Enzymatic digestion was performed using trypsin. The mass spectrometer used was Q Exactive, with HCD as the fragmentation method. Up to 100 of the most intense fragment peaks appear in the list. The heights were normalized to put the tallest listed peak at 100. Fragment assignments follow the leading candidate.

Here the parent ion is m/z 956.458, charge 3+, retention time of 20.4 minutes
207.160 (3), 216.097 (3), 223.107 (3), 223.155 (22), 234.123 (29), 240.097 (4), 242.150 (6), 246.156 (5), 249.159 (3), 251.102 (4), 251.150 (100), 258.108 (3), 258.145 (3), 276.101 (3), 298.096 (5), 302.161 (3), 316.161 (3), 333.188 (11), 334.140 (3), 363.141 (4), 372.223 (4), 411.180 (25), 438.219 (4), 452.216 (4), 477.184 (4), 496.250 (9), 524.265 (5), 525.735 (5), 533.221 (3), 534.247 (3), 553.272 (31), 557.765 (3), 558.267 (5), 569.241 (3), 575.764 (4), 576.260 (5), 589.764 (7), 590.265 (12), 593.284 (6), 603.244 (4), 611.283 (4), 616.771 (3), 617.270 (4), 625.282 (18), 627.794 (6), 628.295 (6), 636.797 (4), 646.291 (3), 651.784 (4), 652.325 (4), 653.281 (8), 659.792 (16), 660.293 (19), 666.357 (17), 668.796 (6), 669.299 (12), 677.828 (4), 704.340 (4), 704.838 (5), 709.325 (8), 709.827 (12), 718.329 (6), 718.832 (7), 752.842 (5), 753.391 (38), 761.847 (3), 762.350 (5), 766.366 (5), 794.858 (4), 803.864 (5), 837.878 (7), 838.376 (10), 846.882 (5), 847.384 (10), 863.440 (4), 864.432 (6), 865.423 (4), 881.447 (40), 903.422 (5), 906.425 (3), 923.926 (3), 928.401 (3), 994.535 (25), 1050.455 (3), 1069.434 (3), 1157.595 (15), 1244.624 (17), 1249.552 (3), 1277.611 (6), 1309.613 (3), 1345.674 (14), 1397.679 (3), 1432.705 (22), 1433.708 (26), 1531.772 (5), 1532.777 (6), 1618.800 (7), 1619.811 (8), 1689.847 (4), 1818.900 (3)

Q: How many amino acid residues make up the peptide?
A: Number of residues: 25.

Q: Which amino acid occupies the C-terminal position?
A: Arginine (R)

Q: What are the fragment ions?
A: 246.16 -> y(2); 333.19 -> y(3); 496.25 -> y(4); 553.27 -> y(5); 666.36 -> y(6); 753.39 -> y(7); 881.45 -> y(8); 994.54 -> y(9); 1157.60 -> y(10); 1244.62 -> y(11); 1345.67 -> y(12); 1432.71 -> y(13); 1531.77 -> y(14); 1618.80 -> y(15); 1689.85 -> y(16); 251.15 -> b(2); 411.18 -> b(3); 524.27 -> b(4); 652.33 -> b(5); 766.37 -> b(6); 903.42 -> b(7); 452.22 -> b(7)(2+); 1050.46 -> b(8); 525.74 -> b(8)(2+); 589.76 -> b(9)(2+); 1249.55 -> b(10); 625.28 -> b(10)(2+); 668.80 -> b(11)(2+); 718.33 -> b(12)(2+); 761.85 -> b(13)(2+); 316.16 -> y(3)-NH3; 863.44 -> y(8)-H2O; 616.77 -> b(10)-NH3(2+); 659.79 -> b(11)-H2O(2+); 709.33 -> b(12)-H2O(2+); 752.84 -> b(13)-H2O(2+); 803.86 -> b(14)-NH3(2+); 846.88 -> b(15)-H2O(2+); 223.16 -> a(2); 216.10 -> int. QS; 223.11 -> int. SY-CO; 242.15 -> int. LQ; 251.10 -> int. SY; 258.15 -> int. ASV; 276.10 -> int. M[+15.9949]Q; 298.10 -> int. HC[+57.0215]; 617.27 -> b(10)-NH3(2+)+i; 660.29 -> b(11)-H2O(2+)+i; 709.83 -> b(12)-H2O(2+)+i; 718.83 -> b(12)(2+)+i; 762.35 -> b(13)(2+)+i; 847.38 -> b(15)-H2O(2+)+i; 1433.71 -> y(13)+i; 1532.78 -> y(14)+i; 1619.81 -> y(15)+i

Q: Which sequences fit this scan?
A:
#1 LHC[+57.0215]LQNHM[+15.9949]QASVSTSYLQSLGYSAR, 99%

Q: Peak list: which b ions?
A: b2, b3, b4, b5, b6, b7, b8, b9, b10, b11, b12 and b13.

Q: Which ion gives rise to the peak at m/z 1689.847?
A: What appears at m/z 1689.847 is y(16), namely the last 16 residues (ASVSTSYLQSLGYSAR), charge 1+.